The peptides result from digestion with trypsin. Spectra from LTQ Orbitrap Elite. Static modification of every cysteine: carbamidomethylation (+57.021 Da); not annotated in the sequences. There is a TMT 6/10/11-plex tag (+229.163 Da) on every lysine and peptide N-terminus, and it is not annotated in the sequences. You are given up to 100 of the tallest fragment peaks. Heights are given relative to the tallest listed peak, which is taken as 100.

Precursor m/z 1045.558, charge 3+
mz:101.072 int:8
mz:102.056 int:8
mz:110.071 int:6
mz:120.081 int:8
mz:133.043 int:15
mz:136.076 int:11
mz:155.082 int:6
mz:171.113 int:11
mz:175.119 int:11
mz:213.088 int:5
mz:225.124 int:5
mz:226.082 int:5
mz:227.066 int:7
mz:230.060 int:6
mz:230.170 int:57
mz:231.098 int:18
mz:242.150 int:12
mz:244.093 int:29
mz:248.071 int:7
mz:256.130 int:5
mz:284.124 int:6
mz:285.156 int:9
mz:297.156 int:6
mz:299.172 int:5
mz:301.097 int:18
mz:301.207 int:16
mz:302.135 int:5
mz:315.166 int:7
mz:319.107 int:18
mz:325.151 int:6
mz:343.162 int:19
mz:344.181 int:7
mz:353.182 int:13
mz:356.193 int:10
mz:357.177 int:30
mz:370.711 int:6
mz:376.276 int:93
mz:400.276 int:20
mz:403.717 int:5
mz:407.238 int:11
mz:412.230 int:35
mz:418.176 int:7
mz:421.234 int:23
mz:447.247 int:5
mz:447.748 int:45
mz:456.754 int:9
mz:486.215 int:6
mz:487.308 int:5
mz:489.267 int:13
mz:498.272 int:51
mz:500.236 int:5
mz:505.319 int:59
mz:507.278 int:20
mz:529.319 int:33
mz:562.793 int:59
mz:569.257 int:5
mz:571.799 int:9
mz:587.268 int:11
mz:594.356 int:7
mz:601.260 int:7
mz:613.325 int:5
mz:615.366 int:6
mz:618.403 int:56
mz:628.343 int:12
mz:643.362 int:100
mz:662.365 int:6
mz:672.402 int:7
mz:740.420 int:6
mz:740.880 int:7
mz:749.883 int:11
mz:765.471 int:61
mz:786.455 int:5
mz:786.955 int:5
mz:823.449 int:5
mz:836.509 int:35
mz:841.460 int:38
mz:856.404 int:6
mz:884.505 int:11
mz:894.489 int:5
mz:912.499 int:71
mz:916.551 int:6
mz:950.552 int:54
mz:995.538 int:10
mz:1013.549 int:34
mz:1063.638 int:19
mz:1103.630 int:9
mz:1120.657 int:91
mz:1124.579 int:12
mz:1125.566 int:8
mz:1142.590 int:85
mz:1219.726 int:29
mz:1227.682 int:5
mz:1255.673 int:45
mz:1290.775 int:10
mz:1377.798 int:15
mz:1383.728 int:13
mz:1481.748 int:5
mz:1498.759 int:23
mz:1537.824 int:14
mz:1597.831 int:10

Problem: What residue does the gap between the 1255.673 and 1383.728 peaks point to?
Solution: The match is glutamine (Q): gap 128.055, residue mass 128.059.

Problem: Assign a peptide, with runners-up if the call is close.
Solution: AVENPTATEIQDVCSAVGLNAFLEK
Estimated confidence: 0.99

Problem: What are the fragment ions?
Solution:
101.072,immonium Q
102.056,immonium E
120.081,immonium F
133.043,immonium C(cam)
171.113,int AV
213.088,int TE-H2O
226.082,int EN-H2O
230.060,int CS-H2O
230.170,intact tag
231.098,int TE
242.150,int IQ
244.093,int EN
248.071,int CS
284.124,int ATE-H2O
285.156,int GLN
299.172,int LNA
301.097,int CSA-H2O
301.207,b1+
302.135,int ATE
315.166,int SAVG
319.107,int CSA
325.151,int VEN-H2O
343.162,int VEN
344.181,int TEI
356.193,int GLNA
357.177,int IQD
376.276,y1+
400.276,b2+
418.176,int VCSA
487.308,y2-H2O+
500.236,int PTATE
505.319,y2+
529.319,b3+
615.366,a4+
618.403,y3+
643.362,b4+
740.420,b5+
765.471,y4+
823.449,b6-H2O+
836.509,y5+
841.460,b6+
884.505,a7+
894.489,b7-H2O+
912.499,b7+
950.552,y6+
995.538,b8-H2O+
1013.549,b8+
1063.638,y7+
1103.630,y8-NH3+
1120.657,y8+
1124.579,b9-H2O+
1125.566,b9-NH3+
1142.590,b9+
1219.726,y9+
1227.682,a10+
1255.673,b10+
1290.775,y10+
1377.798,y11+
1383.728,b11+
1498.759,b12+
1537.824,y12+
1597.831,b13+

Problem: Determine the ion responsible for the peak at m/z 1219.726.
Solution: The signal at m/z 1219.726 is annotated y9+: the last 9 residues (VGLNAFLEK), charge 1+.

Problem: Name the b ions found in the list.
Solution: b1, b2, b3, b4, b5, b6, b7, b8, b9, b10, b11, b12 and b13.

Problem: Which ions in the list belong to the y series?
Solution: y1, y2, y3, y4, y5, y6, y7, y8, y9, y10, y11 and y12.

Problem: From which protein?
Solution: Signal recognition particle 19 kDa protein (Srp19, A0A8I6AFH8), residues 40 to 64.